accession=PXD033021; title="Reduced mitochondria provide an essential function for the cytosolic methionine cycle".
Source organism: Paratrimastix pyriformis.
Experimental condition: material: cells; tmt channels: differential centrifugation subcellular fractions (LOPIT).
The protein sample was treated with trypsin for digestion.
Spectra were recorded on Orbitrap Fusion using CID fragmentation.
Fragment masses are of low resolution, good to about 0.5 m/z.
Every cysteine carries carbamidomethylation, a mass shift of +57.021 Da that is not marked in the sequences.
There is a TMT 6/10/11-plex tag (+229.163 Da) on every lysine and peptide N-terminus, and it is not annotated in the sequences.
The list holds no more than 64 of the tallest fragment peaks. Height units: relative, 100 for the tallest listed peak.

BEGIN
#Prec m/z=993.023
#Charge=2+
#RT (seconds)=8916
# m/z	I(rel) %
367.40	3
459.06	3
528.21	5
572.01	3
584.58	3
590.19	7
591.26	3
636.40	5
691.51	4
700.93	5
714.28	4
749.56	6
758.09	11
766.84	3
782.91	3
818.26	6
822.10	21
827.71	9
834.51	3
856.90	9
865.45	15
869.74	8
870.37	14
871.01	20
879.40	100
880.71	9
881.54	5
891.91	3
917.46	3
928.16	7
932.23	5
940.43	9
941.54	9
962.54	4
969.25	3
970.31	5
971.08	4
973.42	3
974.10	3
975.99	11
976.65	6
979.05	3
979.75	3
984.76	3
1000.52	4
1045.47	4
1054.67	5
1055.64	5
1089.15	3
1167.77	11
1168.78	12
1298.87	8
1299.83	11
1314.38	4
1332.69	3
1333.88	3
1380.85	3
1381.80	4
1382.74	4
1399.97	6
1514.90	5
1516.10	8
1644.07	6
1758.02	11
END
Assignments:
mz,ion
367.40,b1
827.71,b5
940.43,b6
1054.67,b7
1167.77,b8
1298.87,b9
1399.97,b10
1514.90,b11
758.09,b11++
822.10,b12++
879.40,b13++
1381.80,b10-H2O
Candidate: HAFEIINLMTDQNPI - confident
PTMs: only the fixed ones; Matched intensity: 39%; Backbone bonds with an ion: 10 of 14; Source protein: 40S ribosomal protein S5-2 (PAPYR_2054, A0ABQ8UT22); Protein positions: 84-98; Organism: Paratrimastix pyriformis; Order not fixed by the main ion series: A2-I5, P14-I15